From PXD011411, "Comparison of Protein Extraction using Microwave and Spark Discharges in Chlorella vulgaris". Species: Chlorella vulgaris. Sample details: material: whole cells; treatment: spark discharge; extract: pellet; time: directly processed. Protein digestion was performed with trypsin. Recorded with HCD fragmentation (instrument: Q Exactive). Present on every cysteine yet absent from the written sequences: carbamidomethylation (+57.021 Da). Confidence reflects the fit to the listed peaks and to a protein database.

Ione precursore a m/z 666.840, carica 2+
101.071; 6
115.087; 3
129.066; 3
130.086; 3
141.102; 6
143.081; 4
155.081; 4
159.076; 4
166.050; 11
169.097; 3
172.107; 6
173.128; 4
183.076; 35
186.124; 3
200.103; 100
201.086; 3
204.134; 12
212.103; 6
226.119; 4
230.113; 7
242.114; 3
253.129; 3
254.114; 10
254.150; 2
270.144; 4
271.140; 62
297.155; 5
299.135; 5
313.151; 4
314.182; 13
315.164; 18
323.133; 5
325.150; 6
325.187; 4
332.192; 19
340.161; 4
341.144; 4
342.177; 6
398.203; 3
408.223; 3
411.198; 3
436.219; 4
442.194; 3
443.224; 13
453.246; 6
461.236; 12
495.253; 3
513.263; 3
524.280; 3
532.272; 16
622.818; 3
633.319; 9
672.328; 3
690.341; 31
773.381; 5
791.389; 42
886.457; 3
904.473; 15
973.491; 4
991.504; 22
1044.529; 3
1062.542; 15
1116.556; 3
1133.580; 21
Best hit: no confident match